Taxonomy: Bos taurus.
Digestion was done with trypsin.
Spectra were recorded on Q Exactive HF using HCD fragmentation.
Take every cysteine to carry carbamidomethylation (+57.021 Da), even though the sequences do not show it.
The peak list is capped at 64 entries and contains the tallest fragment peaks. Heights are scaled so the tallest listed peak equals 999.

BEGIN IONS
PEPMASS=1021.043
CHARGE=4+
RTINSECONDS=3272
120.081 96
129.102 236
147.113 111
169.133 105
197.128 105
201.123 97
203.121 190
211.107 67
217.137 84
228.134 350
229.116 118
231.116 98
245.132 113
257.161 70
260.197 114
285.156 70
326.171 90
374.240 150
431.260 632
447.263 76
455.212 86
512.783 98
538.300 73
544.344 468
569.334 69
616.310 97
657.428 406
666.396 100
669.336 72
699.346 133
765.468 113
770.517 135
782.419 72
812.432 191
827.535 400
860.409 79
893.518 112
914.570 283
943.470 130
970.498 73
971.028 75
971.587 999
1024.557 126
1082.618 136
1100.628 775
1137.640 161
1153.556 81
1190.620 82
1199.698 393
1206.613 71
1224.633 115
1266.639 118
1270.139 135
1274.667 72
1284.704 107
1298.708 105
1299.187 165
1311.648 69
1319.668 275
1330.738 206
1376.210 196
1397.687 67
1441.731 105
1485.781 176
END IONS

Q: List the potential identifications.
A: VQKPVNVQMLFSNPLDEPVKDCVLMVEGSGLLLGNLK, very strong, 99%

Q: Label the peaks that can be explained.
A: 147.11 is y1 +K, 260.20 is y2 +L, 374.24 is y3 +N, 431.26 is y4 +G, 544.34 is y5 +L, 657.43 is y6 +L, 770.52 is y7 +L, 827.54 is y8 +G, 914.57 is y9 +S, 971.59 is y10 +G, 1100.63 is y11 +E, 1199.70 is y12 +V, 1330.74 is y13 +M, 228.13 is b2 +VQ, 666.40 is b6, 765.47 is b7 +V, 893.52 is b8 +Q, 447.26 is b8²⁺, 1024.56 is b9 +M, 512.78 is b9²⁺, 1137.64 is b10 +L, 1284.70 is b11 +F, 1485.78 is b13 +SN, 970.50 is b17²⁺, 1270.14 is b22²⁺, 1319.67 is b23²⁺ +V, 1376.21 is b24²⁺ +L, 1441.73 is b25²⁺ +M, 1274.67 is b35³⁺, 129.10 is y1-H2O, 1082.62 is y11-H2O, 211.11 is b2-NH3, 169.13 is int(PV-CO), 197.13 is int(PV), 201.12 is int(LD-CO), 203.12 is int(MV-CO), 217.14 is int(ML-CO), 229.12 is int(LD), 231.12 is int(MV), 245.13 is int(ML), 257.16 is int(QK), 285.16 is int(LGN), 326.17 is int(PLD), 455.21 is int(PLDE), 538.30 is int(PVNVQ), 669.34 is int(PVNVQM), 699.35 is int(PVKDCV), 120.08 is F immonium

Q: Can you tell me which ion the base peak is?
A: The ion y10 gives the peak at m/z 971.587; it corresponds to the last 10 residues (GSGLLLGNLK), charge 1+.